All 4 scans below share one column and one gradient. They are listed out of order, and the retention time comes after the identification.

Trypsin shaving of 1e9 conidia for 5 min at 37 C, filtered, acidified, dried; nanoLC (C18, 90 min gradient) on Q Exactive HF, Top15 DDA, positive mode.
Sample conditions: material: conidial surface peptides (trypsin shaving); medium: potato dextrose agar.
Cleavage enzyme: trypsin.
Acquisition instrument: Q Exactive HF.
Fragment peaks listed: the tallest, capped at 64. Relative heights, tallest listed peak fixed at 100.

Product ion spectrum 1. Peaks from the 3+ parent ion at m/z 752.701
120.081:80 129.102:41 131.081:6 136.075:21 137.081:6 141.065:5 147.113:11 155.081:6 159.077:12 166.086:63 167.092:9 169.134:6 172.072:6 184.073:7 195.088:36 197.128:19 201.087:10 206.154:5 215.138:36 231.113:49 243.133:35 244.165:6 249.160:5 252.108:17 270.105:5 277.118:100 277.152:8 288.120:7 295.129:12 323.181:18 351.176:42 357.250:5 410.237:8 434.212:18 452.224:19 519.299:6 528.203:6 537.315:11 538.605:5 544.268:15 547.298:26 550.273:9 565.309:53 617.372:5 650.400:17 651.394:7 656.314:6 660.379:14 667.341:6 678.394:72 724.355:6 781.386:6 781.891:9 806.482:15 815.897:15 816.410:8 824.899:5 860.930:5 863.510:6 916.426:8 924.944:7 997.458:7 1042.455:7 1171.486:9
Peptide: HGGVTLIKGPSGNDGGNSAEIEF
Estimated probability: 0.99
What each peak is:
166.086 y1+
295.129 y2+
195.088 b2+
252.108 b3+
351.176 b4+
452.224 b5+
565.309 b6+
678.394 b7+
806.482 b8+
863.510 b9+
667.341 b14++
724.355 b16++
781.386 b17++
824.899 b18++
924.944 b20++
277.118 y2-H2O+
434.212 b5-H2O+
547.298 b6-H2O+
660.379 b7-H2O+
815.897 b18-H2O++
916.426 b20-NH3++
167.092 a2+
323.181 a4+
537.315 a6+
650.400 a7+
131.081 internal SA-CO
141.065 internal SA-H2O
155.081 internal GP
159.077 internal SA
172.072 internal GN
197.128 internal TL-H2O
201.087 internal AE
215.138 internal TL
243.133 internal EI
270.105 internal SAE-H2O
288.120 internal SAE
528.203 internal PSGNDG
120.081 imm. F
781.891 b17++ iso1
tR = 47.3 min

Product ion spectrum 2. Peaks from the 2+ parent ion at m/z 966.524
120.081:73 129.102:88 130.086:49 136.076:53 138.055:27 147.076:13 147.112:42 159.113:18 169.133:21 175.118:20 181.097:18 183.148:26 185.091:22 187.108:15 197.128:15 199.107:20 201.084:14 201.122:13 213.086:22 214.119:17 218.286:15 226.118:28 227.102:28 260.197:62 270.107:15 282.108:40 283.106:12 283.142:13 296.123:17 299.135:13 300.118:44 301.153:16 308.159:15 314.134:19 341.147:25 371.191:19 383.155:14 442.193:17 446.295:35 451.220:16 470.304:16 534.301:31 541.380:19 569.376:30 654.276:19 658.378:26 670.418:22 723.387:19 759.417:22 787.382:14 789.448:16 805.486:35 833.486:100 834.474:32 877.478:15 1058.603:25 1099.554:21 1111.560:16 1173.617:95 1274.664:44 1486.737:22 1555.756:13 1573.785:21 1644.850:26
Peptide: RSILVTYPQDTPDSVIK
Estimated probability: 0.99
What each peak is:
147.112 y1+
260.197 y2+
446.295 y4+
658.378 y6+
759.417 y7+
1099.554 y10+
470.304 b4+
569.376 b5+
670.418 b6+
833.486 b7+
1058.603 b9+
1173.617 b10+
1274.664 b11+
1486.737 b13+
1573.785 b14+
787.382 b14++
129.102 y1-H2O+
130.086 y1-NH3+
1555.756 b14-H2O+
541.380 a5+
805.486 a7+
159.113 internal SV-CO
181.097 internal TP-H2O
185.091 internal PD-CO
187.108 internal SV
199.107 internal TP
201.122 internal SI
213.086 internal PD
226.118 internal PQ
282.108 internal PDS-H2O
296.123 internal DTP-H2O
300.118 internal PDS
314.134 internal DTP
341.147 internal PQD
442.193 internal PQDT
136.076 imm. Y
tR = 52.5 min

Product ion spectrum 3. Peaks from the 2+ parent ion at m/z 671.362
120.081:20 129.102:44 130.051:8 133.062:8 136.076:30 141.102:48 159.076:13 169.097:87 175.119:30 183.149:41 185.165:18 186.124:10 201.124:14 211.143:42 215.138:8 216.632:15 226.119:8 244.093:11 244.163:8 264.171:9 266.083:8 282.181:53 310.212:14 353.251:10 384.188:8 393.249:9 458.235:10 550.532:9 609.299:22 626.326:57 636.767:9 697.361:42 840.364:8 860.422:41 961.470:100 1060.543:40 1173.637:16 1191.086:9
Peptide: APLVTYAPAGPER
Estimated probability: 0.99
What each peak is:
175.119 y1+
458.235 y4+
626.326 y6+
697.361 y7+
860.422 y8+
961.470 y9+
1060.543 y10+
169.097 b2+
282.181 b3+
384.188 y3-NH3+
609.299 y6-NH3+
264.171 b3-H2O+
141.102 a2+
183.149 internal PL-CO
201.124 internal VT
211.143 internal PL
226.119 internal PAG
310.212 internal PLV
136.076 imm. Y
tR = 42.9 min

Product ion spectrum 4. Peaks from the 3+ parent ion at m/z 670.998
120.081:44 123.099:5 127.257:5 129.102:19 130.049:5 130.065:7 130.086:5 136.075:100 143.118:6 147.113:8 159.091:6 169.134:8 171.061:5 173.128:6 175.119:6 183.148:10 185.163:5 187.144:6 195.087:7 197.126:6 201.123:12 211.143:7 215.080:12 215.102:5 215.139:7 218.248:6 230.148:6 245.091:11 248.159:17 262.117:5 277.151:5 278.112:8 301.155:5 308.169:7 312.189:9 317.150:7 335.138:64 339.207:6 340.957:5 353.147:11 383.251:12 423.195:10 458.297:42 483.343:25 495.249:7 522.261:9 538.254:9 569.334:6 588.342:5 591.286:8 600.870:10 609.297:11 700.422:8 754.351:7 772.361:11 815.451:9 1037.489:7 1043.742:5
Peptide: HGLDVSYYNFDIEPLTK
Estimated probability: 0.99
What each peak is:
147.113 y1+
248.159 y2+
458.297 y4+
700.422 y6+
815.451 y7+
195.087 b2+
308.169 b3+
423.195 b4+
522.261 b5+
609.297 b6+
772.361 b7+
129.102 y1-H2O+
130.086 y1-NH3+
230.148 y2-H2O+
591.286 b6-H2O+
754.351 b7-H2O+
183.148 internal PL-CO
187.144 internal LT-CO
197.126 internal LT-H2O
211.143 internal PL
215.102 internal DV
215.139 internal LT
262.117 internal NF
278.112 internal YN
312.189 internal PLT
120.081 imm. F
136.075 imm. Y
tR = 57.6 min